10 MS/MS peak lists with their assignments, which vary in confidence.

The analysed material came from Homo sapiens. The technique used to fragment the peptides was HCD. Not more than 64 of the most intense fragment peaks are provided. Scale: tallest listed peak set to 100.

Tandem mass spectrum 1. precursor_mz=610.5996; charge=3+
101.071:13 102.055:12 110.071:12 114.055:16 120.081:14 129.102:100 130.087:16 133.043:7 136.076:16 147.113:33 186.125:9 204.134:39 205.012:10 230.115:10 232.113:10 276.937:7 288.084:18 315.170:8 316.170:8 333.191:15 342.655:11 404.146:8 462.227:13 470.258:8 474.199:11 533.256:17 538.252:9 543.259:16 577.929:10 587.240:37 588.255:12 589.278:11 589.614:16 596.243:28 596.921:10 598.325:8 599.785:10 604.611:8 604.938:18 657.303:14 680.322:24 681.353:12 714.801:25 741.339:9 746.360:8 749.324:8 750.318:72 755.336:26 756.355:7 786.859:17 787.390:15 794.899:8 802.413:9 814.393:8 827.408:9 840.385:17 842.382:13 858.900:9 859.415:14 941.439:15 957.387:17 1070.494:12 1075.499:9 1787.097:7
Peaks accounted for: 147.113 [y1]; 204.134 [y2]; 462.227 [y4]; 533.256 [y5]; 680.322 [y6]; 714.801 [y12 2+]; 750.318 [y13 2+]; 129.102 [y1-H2O]; 130.087 [y1-NH3]; 186.125 [y2-H2O]; 315.170 [y3-H2O]; 102.055 [E immonium]; 120.081 [F immonium]; 133.043 [C(cam) immonium]
Match: [+42.0106]-C[+57.0215]KADDKETC[+57.0215]FAEEGK (fairly high)
PTMs: acetylation on the N-terminus, carbamidomethylation on C1 and carbamidomethylation on C9

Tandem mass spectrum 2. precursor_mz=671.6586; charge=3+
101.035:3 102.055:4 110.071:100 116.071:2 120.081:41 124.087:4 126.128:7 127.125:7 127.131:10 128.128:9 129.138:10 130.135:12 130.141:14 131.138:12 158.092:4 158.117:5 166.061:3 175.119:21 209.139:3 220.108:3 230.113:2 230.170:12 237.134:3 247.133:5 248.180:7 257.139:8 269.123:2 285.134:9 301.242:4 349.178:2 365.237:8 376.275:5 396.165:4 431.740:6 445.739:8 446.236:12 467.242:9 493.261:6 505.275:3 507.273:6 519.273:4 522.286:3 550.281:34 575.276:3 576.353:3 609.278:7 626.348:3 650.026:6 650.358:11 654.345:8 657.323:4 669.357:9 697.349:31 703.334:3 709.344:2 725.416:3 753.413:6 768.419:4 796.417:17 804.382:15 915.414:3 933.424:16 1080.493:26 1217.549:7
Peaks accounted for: 175.119 [y1]; 446.236 [y4]; 575.276 [y5]; 703.334 [y6]; 804.382 [y7]; 933.424 [y8]; 1080.493 [y9]; 1217.549 [y10]; 609.278 [y10 2+]; 158.092 [y1-NH3]; 915.414 [y8-H2O]; 209.139 [internal-VH-CO]; 230.113 [internal-TQ]; 237.134 [internal-VH]; 257.139 [internal-HF-CO]; 285.134 [internal-HF]; 102.055 [E immonium]; 110.071 [H immonium]; 120.081 [F immonium]
Match: GSKGYGFVHFETQEAAER (fairly high)
PTMs: none

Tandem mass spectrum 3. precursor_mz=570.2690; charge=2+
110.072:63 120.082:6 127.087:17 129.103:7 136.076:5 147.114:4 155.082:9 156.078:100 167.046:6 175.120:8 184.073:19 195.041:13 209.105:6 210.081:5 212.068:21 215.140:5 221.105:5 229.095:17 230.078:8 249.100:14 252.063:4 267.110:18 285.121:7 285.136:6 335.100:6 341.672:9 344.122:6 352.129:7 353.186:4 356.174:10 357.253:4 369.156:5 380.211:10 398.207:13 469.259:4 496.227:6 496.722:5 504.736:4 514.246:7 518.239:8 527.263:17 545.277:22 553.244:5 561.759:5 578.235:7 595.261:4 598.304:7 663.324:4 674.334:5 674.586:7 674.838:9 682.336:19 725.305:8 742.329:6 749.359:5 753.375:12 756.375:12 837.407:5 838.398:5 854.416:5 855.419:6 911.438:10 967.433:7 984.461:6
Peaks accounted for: 156.078 [y1]; 285.121 [y2]; 398.207 [y3]; 545.277 [y4]; 682.336 [y5]; 341.672 [y5 2+]; 753.375 [y6]; 854.416 [y7]; 911.438 [y8]; 229.095 [b2]; 595.261 [b6]; 742.329 [b7]; 855.419 [b8]; 984.461 [b9]; 267.110 [y2-H2O]; 527.263 [y4-H2O]; 504.736 [y9-NH3 2+]; 212.068 [b2-NH3]; 369.156 [b4-H2O]; 578.235 [b6-NH3]; 725.305 [b7-NH3]; 837.407 [b8-H2O]; 838.398 [b8-NH3]; 967.433 [b9-NH3]; 561.759 [prec-NH3 2+]; 209.105 [internal-AH]; 285.136 [internal-HF]; 356.174 [internal-AHF]; 469.259 [internal-AHFL]; 110.072 [H immonium]; 120.082 [F immonium]
Match: NNGTAHFLEH (high)
PTMs: none

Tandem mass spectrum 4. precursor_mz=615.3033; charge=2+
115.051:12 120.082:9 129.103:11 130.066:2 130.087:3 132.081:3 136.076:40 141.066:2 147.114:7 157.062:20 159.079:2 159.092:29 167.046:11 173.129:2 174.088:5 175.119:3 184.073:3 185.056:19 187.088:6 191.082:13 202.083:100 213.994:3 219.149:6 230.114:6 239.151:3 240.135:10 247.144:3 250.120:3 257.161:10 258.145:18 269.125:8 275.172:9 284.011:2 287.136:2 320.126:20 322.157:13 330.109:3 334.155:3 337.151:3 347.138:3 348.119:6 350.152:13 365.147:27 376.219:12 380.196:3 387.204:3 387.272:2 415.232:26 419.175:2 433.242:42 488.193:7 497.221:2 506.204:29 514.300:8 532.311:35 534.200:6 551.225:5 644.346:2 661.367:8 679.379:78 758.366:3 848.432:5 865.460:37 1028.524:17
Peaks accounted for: 147.114 [y1]; 275.172 [y2]; 376.219 [y3]; 433.242 [y4]; 532.311 [y5]; 679.379 [y6]; 865.460 [y7]; 1028.524 [y8]; 202.083 [b2]; 365.147 [b3]; 551.225 [b4]; 129.103 [y1-H2O]; 130.087 [y1-NH3]; 257.161 [y2-H2O]; 258.145 [y2-NH3]; 415.232 [y4-H2O]; 514.300 [y5-H2O]; 661.367 [y6-H2O]; 848.432 [y7-NH3]; 184.073 [b2-H2O]; 185.056 [b2-NH3]; 347.138 [b3-H2O]; 348.119 [b3-NH3]; 534.200 [b4-NH3]; 174.088 [a2]; 337.151 [a3]; 141.066 [internal-GT-H2O]; 159.079 [internal-GT]; 219.149 [internal-FV-CO]; 230.114 [internal-TQ]; 247.144 [internal-FV]; 269.125 [internal-GTQ-H2O]; 287.136 [internal-GTQ]; 322.157 [internal-YW-CO]; 334.155 [internal-WF]; 350.152 [internal-YW]; 497.221 [internal-YWF]; 120.082 [F immonium]; 136.076 [Y immonium]; 159.092 [W immonium]
Match: SNYWFVGTQK (high)
PTMs: none

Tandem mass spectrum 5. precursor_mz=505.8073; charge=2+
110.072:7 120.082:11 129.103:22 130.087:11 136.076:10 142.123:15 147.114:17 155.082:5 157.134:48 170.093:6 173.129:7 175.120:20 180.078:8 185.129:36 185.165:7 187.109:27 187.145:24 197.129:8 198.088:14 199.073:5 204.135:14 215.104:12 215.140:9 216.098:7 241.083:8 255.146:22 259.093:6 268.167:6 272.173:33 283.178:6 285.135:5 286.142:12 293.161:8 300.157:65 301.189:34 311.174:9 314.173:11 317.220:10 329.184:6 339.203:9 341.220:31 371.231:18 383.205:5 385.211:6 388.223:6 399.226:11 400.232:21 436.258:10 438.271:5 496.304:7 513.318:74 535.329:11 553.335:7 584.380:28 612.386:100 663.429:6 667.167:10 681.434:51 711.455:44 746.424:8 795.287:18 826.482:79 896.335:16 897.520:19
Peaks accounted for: 175.120 [y1]; 272.173 [y2]; 400.232 [y3]; 513.318 [y4]; 612.386 [y5]; 711.455 [y6]; 826.482 [y7]; 897.520 [y8]; 185.129 [b2]; 300.157 [b3]; 399.226 [b4]; 255.146 [y2-NH3]; 383.205 [y3-NH3]; 157.134 [a2]; 371.231 [a4]; 187.109 [internal-DV-CO]; 215.104 [internal-DV]; 286.142 [internal-ADV]; 314.173 [internal-DVV]; 339.203 [internal-LQP]; 341.220 [internal-VLQ]; 385.211 [internal-ADVV]; 438.271 [internal-VLQP]
Match: LADVVLQPR (high)
PTMs: none

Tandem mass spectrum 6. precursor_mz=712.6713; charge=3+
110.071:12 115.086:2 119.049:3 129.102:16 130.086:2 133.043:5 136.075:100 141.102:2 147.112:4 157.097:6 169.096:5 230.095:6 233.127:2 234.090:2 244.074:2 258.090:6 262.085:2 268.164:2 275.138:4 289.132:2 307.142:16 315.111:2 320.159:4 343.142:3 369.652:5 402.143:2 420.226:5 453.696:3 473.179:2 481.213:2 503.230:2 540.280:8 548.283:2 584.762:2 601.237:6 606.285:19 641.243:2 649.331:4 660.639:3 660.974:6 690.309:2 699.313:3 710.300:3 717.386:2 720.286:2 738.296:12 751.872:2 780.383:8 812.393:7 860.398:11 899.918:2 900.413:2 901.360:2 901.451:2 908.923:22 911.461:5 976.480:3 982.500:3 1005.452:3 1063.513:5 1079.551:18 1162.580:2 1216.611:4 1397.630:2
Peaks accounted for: 147.112 [y1]; 307.142 [y2]; 420.226 [y3]; 548.283 [y4]; 649.331 [y5]; 812.393 [y6]; 911.461 [y7]; 982.500 [y8]; 1079.551 [y9]; 540.280 [y9 2+]; 1216.611 [y10]; 751.872 [y13 2+]; 780.383 [y14 2+]; 860.398 [y15 2+]; 908.923 [y16 2+]; 606.285 [y16 3+]; 660.639 [y17 3+]; 157.097 [b2]; 320.159 [b3]; 130.086 [y1-NH3]; 289.132 [y2-H2O]; 899.918 [y16-H2O 2+]; 900.413 [y16-NH3 2+]; 129.102 [a2]; 141.102 [internal-PA-CO]; 169.096 [internal-PA]; 230.095 [internal-PC[+57.0215]-CO]; 258.090 [internal-PC[+57.0215]]; 268.164 [internal-PAV]; 315.111 [internal-PC[+57.0215]G]; 402.143 [internal-PC[+57.0215]GS]; 473.179 [internal-PC[+57.0215]GSA]; 503.230 [internal-TQIC[+57.0215]]; 601.237 [internal-PC[+57.0215]GSAQ]; 110.071 [H immonium]; 133.043 [C(cam) immonium]; 136.075 [Y immonium]; 660.974 [y17 3+ M+1]
Match: GVYPC[+57.0215]GSAQHPAVYTQIC[+57.0215]K (high)
PTMs: carbamidomethylation on C5 and carbamidomethylation on C18

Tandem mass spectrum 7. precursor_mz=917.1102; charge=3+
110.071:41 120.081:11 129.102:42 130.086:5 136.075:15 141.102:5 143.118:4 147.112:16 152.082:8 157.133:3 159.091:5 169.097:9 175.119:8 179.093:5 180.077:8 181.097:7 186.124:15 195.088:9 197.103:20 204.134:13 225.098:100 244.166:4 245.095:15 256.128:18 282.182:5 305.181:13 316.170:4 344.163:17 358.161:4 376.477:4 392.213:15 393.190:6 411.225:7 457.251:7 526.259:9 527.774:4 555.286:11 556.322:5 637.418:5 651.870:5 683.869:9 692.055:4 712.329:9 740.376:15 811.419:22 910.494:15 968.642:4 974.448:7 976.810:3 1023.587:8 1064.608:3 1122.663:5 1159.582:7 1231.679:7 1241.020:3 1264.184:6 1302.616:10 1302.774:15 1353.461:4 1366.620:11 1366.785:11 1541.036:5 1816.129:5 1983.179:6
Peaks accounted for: 147.112 [y1]; 204.134 [y2]; 305.181 [y3]; 392.213 [y4]; 225.098 [b2]; 393.190 [b4]; 129.102 [y1-H2O]; 130.086 [y1-NH3]; 186.124 [y2-H2O]; 197.103 [a2]; 256.128 [internal-SPA]; 282.182 [internal-PAL]; 344.163 [internal-PM[+15.9949]V]; 358.161 [internal-LED]; 411.225 [internal-PALE]; 457.251 [internal-PM[+15.9949]VL]; 110.071 [H immonium]; 120.081 [F immonium]; 136.075 [Y immonium]
Match: HSPALEDADFDGKPM[+15.9949]VLVAGQYSTGK (fairly high)
PTMs: oxidation on M15

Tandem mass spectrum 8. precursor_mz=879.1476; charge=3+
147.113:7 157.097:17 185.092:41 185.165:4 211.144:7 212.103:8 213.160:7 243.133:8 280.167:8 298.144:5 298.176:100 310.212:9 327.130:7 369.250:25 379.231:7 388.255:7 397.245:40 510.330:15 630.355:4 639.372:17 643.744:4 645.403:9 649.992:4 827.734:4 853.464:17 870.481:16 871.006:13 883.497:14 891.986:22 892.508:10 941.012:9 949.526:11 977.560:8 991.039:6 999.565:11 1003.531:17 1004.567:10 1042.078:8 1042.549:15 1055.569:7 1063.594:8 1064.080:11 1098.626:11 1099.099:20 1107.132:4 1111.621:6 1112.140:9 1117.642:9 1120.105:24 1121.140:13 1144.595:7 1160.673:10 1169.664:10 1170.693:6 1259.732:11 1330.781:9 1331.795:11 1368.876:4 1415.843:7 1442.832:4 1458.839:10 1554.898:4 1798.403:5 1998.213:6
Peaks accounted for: 147.113 [y1]; 388.255 [y3]; 645.403 [y5]; 630.355 [y10 2+]; 891.986 [y15 2+]; 1120.105 [y19 2+]; 185.092 [b2]; 298.176 [b3]; 397.245 [b4]; 510.330 [b5]; 639.372 [b6]; 853.464 [b8]; 280.167 [b3-H2O]; 379.231 [b4-H2O]; 157.097 [a2]; 369.250 [a4]; 185.165 [internal-LV-CO]; 211.144 [internal-PL]; 212.103 [internal-PN]; 213.160 [internal-LV]; 243.133 [internal-LE]; 310.212 [internal-PLV]; 327.130 [internal-DPN]
Match: SPLVLEVDPNIQAVRTQ[+0.9840]EKEQIK (very low); or SPLVLEVDPN[+0.9840]IQAVRTQEKEQIK (very low); or SPLVLEVDPNIQ[+0.9840]AVRTQEKEQIK (very low)
Localization is not certain.

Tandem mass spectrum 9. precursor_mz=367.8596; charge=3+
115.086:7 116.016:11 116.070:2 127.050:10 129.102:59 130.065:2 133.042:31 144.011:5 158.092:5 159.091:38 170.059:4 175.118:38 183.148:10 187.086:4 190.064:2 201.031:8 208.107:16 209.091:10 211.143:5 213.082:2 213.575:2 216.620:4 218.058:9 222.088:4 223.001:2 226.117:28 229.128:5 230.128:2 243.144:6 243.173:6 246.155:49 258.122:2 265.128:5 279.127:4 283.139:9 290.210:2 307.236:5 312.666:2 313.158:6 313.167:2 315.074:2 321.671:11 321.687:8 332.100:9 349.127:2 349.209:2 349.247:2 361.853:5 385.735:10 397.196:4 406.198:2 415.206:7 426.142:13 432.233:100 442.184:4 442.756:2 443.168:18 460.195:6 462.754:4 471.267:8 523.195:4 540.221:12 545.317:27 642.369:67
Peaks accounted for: 175.118 [y1]; 246.155 [y2]; 432.233 [y3]; 216.620 [y3 2+]; 545.317 [y4]; 642.369 [y5]; 321.687 [y5 2+]; 385.735 [y6 2+]; 442.756 [y7 2+]; 471.267 [y8 2+]; 218.058 [b2]; 332.100 [b3]; 460.195 [b4]; 279.127 [b5 2+]; 158.092 [y1-NH3]; 229.128 [y2-NH3]; 415.206 [y3-NH3]; 208.107 [y3-NH3 2+]; 462.754 [y8-NH3 2+]; 315.074 [b3-NH3]; 442.184 [b4-H2O]; 443.168 [b4-NH3]; 222.088 [b4-NH3 2+]; 540.221 [b5-NH3]; 133.042 [a1]; 190.064 [a2]; 361.853 [prec-H2O 3+]; 183.148 [internal-PL-CO]; 211.143 [internal-PL]; 230.128 [internal-WA-CO]; 243.144 [internal-NK]; 258.122 [internal-WA]; 159.091 [W immonium]
Match: C[+57.0215]GNKPLWAR (high)
PTMs: carbamidomethylation on C1

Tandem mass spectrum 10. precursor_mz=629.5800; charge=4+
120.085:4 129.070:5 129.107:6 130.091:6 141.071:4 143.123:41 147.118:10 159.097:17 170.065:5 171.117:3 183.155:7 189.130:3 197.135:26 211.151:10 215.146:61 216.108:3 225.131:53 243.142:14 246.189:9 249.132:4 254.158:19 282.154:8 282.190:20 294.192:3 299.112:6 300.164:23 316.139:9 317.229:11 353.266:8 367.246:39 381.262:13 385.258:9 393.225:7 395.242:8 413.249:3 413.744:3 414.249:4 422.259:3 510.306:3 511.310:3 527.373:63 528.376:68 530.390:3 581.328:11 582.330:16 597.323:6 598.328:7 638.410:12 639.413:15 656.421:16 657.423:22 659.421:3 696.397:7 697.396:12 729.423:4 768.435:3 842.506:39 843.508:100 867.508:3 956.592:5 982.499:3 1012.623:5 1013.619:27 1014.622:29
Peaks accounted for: 243.142 [a3]
Match: VNGETGTLVDM[+15.9949]KELGIWEPLAVK (low)